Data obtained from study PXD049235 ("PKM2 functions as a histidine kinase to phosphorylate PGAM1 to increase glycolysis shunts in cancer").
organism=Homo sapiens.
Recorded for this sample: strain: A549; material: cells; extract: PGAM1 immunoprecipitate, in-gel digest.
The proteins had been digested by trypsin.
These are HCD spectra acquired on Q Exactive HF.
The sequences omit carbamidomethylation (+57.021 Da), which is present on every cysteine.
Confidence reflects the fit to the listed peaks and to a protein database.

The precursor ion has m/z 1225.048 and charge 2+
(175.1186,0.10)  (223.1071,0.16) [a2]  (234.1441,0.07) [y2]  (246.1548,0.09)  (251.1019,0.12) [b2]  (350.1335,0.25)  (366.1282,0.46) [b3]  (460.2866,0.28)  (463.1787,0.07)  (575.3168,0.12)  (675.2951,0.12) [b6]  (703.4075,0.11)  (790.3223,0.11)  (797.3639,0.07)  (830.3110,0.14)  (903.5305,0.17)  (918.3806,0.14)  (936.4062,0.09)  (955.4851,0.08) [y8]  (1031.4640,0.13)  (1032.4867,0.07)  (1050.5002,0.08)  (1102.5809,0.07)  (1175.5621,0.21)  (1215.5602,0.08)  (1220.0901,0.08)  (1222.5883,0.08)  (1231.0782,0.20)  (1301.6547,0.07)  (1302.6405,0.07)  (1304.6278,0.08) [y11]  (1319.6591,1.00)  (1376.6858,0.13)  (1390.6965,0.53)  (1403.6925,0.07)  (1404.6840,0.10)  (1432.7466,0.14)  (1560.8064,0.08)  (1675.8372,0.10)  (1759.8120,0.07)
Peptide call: SYDVP[+15.9949]PPPM[+15.9949]EPDHPFYSNISK, very low, 15% / SYDVPP[+15.9949]PPM[+15.9949]EPDHPFYSNISK, very low, 15% / another sequence or form, moderate, 70%
Neutral mass: 2448.081 Da